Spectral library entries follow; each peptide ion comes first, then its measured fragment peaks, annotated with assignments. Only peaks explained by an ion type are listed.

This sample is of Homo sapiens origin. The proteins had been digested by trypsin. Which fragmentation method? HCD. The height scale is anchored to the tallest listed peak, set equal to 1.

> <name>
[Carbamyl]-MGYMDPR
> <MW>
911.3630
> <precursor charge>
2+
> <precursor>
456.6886
m/z              интенсивность    отнесение
==================================================
104.05           0.318            imm M
136.08           0.250            imm Y
147.06           0.204            a1
175.05           0.165            b1
175.12           0.061            y1
193.10           0.027            internal GY-CO
221.09           0.021            internal GY
232.07           0.085            b2
255.14           0.031            y2-NH3
272.17           1.000            y2
352.13           0.030            internal GYM
367.14           0.027            a3
387.20           0.022            y3
410.14           0.017            internal YMD
447.68           0.026            p-H2O²⁺
448.17           0.028            p-NH3²⁺
518.24           0.078            y4
681.30           0.054            y5
738.32           0.318            y6
Certainty: very strong, 99%

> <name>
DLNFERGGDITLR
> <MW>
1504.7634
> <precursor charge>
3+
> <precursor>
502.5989
m/z              интенсивность    отнесение
==================================================
120.08           0.205            imm F
158.09           0.018            y1-NH3
175.12           0.095            y1
201.12           0.813            a2
228.14           0.020            internal LN
229.12           0.094            b2
288.20           0.018            y2
343.16           0.021            b3
389.25           0.064            y3
444.26           0.071            y8²⁺
508.78           0.111            y9²⁺
582.32           0.365            y10²⁺
630.82           0.260            y11-NH3²⁺
639.34           1.000            y11²⁺
731.41           0.030            y7
Certainty: very strong, 99%

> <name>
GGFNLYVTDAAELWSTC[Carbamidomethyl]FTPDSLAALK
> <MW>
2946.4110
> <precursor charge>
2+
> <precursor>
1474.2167
m/z              интенсивность    отнесение
==================================================
120.08           0.312            imm F
129.10           0.087            y1-H2O
136.07           0.132            imm Y
147.11           0.157            y1
159.09           0.067            imm W
200.14           0.071            internal NL-CO
213.09           0.064            internal PD
228.13           0.136            internal NL
260.19           0.122            y2
262.12           0.265            b3
300.12           0.095            internal PDS
331.23           0.213            y3
375.20           0.098            internal FNL
376.16           0.172            b4
391.20           0.132            internal NLY
402.27           0.323            y4
461.25           0.209            a5
472.22           0.230            b5-NH3
484.24           0.104            internal PDSLA
489.24           0.391            b5
515.35           0.106            y5
555.27           0.223            internal PDSLAA
602.38           0.373            y6
624.31           0.114            a6
635.28           0.219            b6-NH3
652.31           0.203            b6
723.38           0.095            a7
733.36           0.068            b7-H2O
734.35           0.168            b7-NH3
751.37           0.175            b7
814.46           1.000            y8
835.39           0.062            b8-NH3
852.41           0.063            b8
915.51           0.230            y9
1038.47          0.061            b10
1222.60          0.196            y11
1323.65          0.152            y12
1324.65          0.158            y12+i
1410.69          0.409            y13
1596.77          0.244            y14
1597.77          0.267            y14+i
Certainty: very strong, 99%